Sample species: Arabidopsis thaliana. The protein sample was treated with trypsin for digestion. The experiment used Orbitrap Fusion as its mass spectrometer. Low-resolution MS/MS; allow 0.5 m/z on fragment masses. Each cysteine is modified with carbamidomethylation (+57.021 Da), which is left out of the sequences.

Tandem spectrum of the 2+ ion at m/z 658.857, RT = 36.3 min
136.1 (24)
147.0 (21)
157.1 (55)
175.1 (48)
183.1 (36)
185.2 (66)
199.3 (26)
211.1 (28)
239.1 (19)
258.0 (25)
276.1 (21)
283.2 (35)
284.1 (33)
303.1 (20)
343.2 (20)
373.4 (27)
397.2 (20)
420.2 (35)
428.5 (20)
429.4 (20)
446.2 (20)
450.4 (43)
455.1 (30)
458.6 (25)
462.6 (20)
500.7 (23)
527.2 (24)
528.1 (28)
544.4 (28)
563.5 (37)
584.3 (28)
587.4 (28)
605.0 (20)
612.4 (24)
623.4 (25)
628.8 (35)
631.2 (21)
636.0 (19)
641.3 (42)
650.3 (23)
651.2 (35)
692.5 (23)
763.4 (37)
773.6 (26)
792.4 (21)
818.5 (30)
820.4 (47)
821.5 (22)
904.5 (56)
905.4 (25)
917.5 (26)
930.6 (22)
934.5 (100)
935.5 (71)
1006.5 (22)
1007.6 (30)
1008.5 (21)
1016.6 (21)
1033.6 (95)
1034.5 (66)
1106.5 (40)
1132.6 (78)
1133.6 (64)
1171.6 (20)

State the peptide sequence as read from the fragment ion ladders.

With m/z 658.857 and charge 2+, the precursor has a neutral mass of 1315.699 Da.

The y series is read from the C-terminus and starts from water plus a proton (19.018):
y1 147.0: +128.0 = K/Q
y2 276.1: +129.1 = E
y4 450.4: +174.3 = maybe S + S
y5 563.5: +113.1 = L/I
y6 692.5: +129.0 = E
y7 763.4: +70.9 = A
y8 820.4: +57.0 = G
y9 934.5: +114.1 = N
y10 1033.6: +99.1 = V
y11 1132.6: +99.0 = V
From the final y ion to the whole peptide (MH+): 184.1 = a gap that fits A + L/I, or P + S (order open)

Partial sequence: {184.1}VVNGAEL{174.3}E(K/Q). Each L may be isoleucine.

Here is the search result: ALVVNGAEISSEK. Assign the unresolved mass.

184.1 = AL (calculated 184.121)
174.3 = SS (calculated 174.064)
Its calculated mass is 1315.698 Da, and the precursor gives 1315.699.

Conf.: very high
Explained peaks: 147.0 [y_1], 157.1 [a_2], 185.2 [b_2], 276.1 [y_2], 450.4 [y_4], 563.5 [y_5], 623.4 [y_12²⁺], 692.5 [y_6], 763.4 [y_7], 820.4 [y_8], 821.5 [y_8+i], 917.5 [y_9-NH3], 934.5 [y_9], 935.5 [y_9+i], 1016.6 [y_10-NH3], 1033.6 [y_10], 1034.5 [y_10+i], 1132.6 [y_11], 1133.6 [y_11+i]